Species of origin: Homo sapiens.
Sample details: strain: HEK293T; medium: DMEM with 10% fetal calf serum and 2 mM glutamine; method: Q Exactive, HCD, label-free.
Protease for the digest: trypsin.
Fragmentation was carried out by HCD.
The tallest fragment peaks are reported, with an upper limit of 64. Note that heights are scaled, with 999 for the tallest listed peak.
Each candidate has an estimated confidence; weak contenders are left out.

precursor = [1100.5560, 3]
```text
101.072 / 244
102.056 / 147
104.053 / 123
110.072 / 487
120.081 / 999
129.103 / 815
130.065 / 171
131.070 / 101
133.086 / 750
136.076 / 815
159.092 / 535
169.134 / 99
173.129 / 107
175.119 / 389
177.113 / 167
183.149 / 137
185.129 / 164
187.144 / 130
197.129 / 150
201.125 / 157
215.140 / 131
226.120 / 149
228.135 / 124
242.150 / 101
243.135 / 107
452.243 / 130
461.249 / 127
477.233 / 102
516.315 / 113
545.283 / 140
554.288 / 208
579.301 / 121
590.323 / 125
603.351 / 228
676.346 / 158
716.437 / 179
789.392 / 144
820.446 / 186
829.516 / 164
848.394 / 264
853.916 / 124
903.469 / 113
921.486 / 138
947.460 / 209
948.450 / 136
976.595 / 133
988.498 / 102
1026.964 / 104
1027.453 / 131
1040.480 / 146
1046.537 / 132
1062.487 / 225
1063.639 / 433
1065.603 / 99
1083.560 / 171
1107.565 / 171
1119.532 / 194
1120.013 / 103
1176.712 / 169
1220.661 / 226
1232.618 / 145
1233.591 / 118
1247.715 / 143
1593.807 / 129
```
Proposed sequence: HLRGDQITWIGGNEEGC[Carbamidomethyl]EAISFLLSLIDR
P(correct): 99%
Formula: C144H227N41O46S; Error: +1.7 ppm; Intensity explained: 54%; Bonds covered: 15 of 28
Annotated peaks: imm(Q) = 101.072; imm(E) = 102.056; imm(H) = 110.072; imm(F) = 120.081; imm(W) = 159.092; internal IS-CO = 173.129; y1 = 175.119; internal AI = 185.129; internal IT-CO = 187.144; internal IT-H2O = 197.129; internal IS = 201.125; internal IT = 215.140; internal IGG = 228.135; internal QI = 242.150; b8-H2O++ = 452.243; b8++ = 461.249; y4 = 516.315; b9-H2O++ = 545.283; b9++ = 554.288; b5 = 579.301; y5 = 603.351; y6 = 716.437; b14++ = 789.392; b7 = 820.446; y7 = 829.516; b15++ = 853.916; b8-H2O = 903.469; b8 = 921.486; y8 = 976.595; b18++ = 1026.964; b19++ = 1062.487; b9 = 1107.565; y10 = 1176.712; b10 = 1220.661; y11 = 1247.715; y14 = 1593.807